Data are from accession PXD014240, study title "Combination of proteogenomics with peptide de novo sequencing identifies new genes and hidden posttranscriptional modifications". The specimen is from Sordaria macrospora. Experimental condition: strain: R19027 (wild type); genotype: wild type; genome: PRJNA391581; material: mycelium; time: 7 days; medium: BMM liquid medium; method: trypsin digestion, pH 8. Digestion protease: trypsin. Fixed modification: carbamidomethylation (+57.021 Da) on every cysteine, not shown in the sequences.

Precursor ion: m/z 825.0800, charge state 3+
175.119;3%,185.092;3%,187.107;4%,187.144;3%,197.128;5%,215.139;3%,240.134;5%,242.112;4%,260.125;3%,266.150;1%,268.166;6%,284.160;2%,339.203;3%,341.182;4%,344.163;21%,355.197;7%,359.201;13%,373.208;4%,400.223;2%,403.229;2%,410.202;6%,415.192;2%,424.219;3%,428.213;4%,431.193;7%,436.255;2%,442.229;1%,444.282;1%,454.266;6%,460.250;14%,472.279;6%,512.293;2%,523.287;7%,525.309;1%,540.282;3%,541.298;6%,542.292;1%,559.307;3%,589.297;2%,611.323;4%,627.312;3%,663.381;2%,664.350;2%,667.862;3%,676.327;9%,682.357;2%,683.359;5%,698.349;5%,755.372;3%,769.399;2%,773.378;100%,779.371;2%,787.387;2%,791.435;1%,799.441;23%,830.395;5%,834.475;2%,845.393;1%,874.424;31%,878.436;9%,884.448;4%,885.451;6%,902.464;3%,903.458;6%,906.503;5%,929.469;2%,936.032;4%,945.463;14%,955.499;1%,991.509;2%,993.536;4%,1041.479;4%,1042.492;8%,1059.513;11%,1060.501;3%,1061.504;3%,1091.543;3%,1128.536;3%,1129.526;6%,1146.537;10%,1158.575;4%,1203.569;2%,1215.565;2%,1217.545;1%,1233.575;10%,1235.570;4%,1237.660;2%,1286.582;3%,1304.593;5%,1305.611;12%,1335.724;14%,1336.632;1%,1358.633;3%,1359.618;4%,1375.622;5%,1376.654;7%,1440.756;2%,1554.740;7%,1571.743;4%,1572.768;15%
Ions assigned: 175.119 -> y1 +R, 359.201 -> y3 +PS, 460.250 -> y4 +T, 589.297 -> y5 +E, 676.327 -> y6 +S, 773.378 -> y7 +P, 874.424 -> y8 +T, 945.463 -> y9 +A, 1059.513 -> y10 +N, 1146.537 -> y11 +S, 1233.575 -> y12 +S, 1304.593 -> y13 +A, 1375.622 -> y14 +A, 1571.743 -> y16 +PV, 187.107 -> b2 +VS, 472.279 -> b5 +ATL, 559.307 -> b6 +S, 902.464 -> b9 +PVM(+15.99), 755.372 -> y7-H2O, 1041.479 -> y10-H2O, 1042.492 -> y10-NH3, 1128.536 -> y11-H2O, 1129.526 -> y11-NH3, 1215.565 -> y12-H2O, 1286.582 -> y13-H2O, 1358.633 -> y14-NH3, 1554.740 -> y16-NH3, 240.134 -> b3-H2O, 341.182 -> b4-H2O, 454.266 -> b5-H2O, 541.298 -> b6-H2O, 884.448 -> b9-H2O, 444.282 -> a5, 185.092 -> SP internal, 187.144 -> TL-CO internal, 197.128 -> PV internal, 215.139 -> TL internal, 242.112 -> SAT-H2O internal, 260.125 -> SAT internal, 266.150 -> SPV-H2O internal, 268.166 -> PVA internal, 284.160 -> SPV internal, 339.203 -> PVAA internal, 344.163 -> PVM(+15.99) internal, 373.208 -> SATL internal, 431.193 -> SPVM(+15.99) internal, 540.282 -> PVM(+15.99)PV internal, 611.323 -> PVM(+15.99)PVA internal
Candidate sequences:
* VSATLSPVM(+15.99)PVAASSNATPSETPSR (near certain, 99%)
Mods: oxidation on M9 | Molecular formula: C103H173N29O39S | Monoisotopic mass: 2472.2166 Da | Precursor error: +0.6 ppm | Intensity explained: 64% | Bond coverage: 17 of 24 | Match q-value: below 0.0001 | Taxon: Sordaria macrospora | Precursor neutral mass: 2472.218 Da | Order not fixed by the main ion series: V1-S2, A3-L5, P7-M9, P10-V11, P23-S24